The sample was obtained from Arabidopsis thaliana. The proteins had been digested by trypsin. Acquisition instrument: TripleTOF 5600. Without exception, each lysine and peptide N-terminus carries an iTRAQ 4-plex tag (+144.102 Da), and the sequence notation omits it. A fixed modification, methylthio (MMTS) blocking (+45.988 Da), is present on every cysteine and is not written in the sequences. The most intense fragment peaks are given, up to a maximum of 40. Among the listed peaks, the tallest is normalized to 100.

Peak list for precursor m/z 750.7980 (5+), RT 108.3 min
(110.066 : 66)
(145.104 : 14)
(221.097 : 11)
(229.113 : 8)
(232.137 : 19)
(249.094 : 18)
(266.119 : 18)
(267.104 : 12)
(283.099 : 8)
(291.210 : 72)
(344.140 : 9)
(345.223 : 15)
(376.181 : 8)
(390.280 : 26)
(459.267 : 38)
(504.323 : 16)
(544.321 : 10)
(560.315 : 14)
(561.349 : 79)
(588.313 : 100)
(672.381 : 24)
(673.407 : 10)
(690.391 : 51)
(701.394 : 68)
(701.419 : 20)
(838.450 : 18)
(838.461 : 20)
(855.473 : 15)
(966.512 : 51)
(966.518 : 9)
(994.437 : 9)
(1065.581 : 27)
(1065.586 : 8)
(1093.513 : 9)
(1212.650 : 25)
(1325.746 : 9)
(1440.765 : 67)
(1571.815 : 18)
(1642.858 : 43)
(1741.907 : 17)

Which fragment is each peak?
291.210 -> y1; 390.280 -> y2; 504.323 -> y3; 561.349 -> y4; 690.391 -> y5; 345.223 -> b2; 459.267 -> b3; 588.313 -> b4; 701.394 -> b5; 838.450 -> b6; 966.512 -> b7; 1065.581 -> b8; 1212.650 -> b9; 1325.746 -> b10; 1440.765 -> b11; 1571.815 -> b12; 1642.858 -> b13; 1741.907 -> b14; 544.321 -> y4-NH3; 672.381 -> y5-H2O; 560.315 -> a4

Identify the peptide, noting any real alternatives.
SLNELHQVFLDMAVLVEHQGAQLDDIEGNVK, 99%

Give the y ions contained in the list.
y1, y2, y3, y4 and y5.

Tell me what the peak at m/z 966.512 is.
m/z 966.512 is due to b7, that is, the first 7 residues (SLNELHQ), charge 1+.

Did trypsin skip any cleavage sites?
None were missed.

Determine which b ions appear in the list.
b2, b3, b4, b5, b6, b7, b8, b9, b10, b11, b12, b13 and b14.